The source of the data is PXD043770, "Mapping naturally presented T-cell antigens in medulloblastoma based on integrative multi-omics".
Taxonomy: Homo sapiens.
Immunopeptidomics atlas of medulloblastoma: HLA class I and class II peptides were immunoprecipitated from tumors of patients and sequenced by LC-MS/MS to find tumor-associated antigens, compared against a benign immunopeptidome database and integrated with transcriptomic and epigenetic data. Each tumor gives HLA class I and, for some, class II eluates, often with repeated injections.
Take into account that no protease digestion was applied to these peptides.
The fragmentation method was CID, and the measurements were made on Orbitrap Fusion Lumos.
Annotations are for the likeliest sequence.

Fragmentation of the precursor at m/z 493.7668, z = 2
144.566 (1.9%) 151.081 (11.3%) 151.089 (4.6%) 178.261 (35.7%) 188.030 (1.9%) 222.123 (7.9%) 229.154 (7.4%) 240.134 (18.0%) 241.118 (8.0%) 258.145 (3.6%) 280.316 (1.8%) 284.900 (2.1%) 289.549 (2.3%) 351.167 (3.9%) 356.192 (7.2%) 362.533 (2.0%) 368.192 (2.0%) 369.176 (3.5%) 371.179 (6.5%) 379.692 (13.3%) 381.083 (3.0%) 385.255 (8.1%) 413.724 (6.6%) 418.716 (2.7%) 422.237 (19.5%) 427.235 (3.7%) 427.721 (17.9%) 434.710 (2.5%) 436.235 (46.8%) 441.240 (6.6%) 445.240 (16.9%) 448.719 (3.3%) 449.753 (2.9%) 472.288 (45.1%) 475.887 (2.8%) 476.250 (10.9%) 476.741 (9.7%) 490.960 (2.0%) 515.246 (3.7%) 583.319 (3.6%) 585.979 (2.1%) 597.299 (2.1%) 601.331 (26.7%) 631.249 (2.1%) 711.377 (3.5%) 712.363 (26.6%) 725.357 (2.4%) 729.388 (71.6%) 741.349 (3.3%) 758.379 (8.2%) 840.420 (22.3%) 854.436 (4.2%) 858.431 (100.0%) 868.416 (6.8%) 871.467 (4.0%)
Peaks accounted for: 229.154 [y2]; 240.134 [b2-H2O]; 241.118 [b2-NH3]; 258.145 [b2]; 356.192 [y6-H2O 2+]; 368.192 [b3-H2O]; 369.176 [b3-NH3]; 371.179 [b6-NH3 2+]; 379.692 [b6 2+]; 385.255 [y3]; 427.235 [b7-H2O 2+]; 427.721 [b7-NH3 2+]; 436.235 [b7 2+]; 472.288 [y4]; 515.246 [b4]; 583.319 [y5-H2O]; 601.331 [y5]; 711.377 [y6-H2O]; 712.363 [y6-NH3]; 729.388 [y6]; 741.349 [b6-NH3]; 758.379 [b6]; 840.420 [y7-H2O]; 854.436 [b7-NH3]; 858.431 [y7]; 871.467 [b7]
Top candidate: KEQESRLP
Estimated confidence: near certain, 99%
Chemical formula: C41H71N13O15
Share of listed intensity explained: 72%
Backbone bonds with an ion: 7 of 7
Source protein: Protein polybromo-1 (PBRM1, Q86U86)
Position in protein: 1642-1649
Organism: Homo sapiens
Precursor neutral mass: 985.519 Da